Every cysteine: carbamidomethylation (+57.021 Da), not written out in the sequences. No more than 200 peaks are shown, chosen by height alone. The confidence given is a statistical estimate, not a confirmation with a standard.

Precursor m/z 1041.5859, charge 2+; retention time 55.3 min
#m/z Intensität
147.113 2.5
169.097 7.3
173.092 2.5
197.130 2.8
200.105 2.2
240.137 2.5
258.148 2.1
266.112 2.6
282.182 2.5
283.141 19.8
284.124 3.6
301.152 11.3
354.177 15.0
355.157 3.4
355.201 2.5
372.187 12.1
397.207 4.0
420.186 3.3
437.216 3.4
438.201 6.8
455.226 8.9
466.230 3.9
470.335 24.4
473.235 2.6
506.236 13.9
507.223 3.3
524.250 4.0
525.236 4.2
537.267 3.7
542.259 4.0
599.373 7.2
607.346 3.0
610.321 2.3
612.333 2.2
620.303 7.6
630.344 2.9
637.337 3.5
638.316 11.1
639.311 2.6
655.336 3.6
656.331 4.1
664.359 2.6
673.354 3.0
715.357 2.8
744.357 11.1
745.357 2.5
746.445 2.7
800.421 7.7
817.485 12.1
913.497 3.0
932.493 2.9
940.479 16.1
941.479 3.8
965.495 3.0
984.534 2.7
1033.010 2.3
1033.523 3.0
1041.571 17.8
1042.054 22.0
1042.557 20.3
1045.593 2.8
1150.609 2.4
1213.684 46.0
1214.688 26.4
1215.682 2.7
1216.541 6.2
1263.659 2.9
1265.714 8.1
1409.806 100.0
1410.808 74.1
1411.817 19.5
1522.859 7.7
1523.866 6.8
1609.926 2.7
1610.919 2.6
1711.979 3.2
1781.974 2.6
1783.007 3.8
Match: EK(carb)ATSLPVPALDAFEPLLK (prob. 85%) / anything else (prob. 15%)
Modifications: carbamylation on K2 | Calculated monoisotopic mass: 2081.1409 Da | Residues the ladder does not order: E1-K2, S5-L6, P7-V8, P9-A10, L11-D12, P16-L18
Annotation: y13+ at 1409.806, y13+ iso1 at 1410.808, y11+ at 1213.684, y11+ iso1 at 1214.688, y4+ at 470.335, b2-H2O+ at 283.141, y13+ iso2 at 1411.817, b3-H2O+ at 354.177, b3+ at 372.187, y7+ at 817.485, b2+ at 301.152, b4-H2O+ at 455.226, int(PA) at 169.097, y5+ at 599.373, b6-NH3+ at 656.331, int(PALD) at 397.207, b5-H2O+ at 542.259, b6-H2O+ at 655.336, b2-NH3+ at 284.124, b3-NH3+ at 355.157, y11++ at 607.346, b6+ at 673.354, y9+ at 1045.593, int(PV) at 197.130, y6+ at 746.445, y11+ iso2 at 1215.682, y15+ at 1609.926, b4+ at 473.235, y15+ iso1 at 1610.919, y1+ at 147.113, int(PAL) at 282.182, int(AT) at 173.092

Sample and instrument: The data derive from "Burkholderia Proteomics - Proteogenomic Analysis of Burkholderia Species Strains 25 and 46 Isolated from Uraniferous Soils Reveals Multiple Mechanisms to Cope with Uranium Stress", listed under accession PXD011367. The sample was obtained from Burkholderia sp. H5.7(2011). Conditions of this sample: strain: SRS-46; genome: SAMN08567954; material: cells; treatment: untreated (no uranium); dose: 0 µM uranium; time: 1 day; medium: 4 M medium with 0.04% yeast extract. Peptides were generated by digestion with trypsin. For these measurements the instrument was Q Exactive.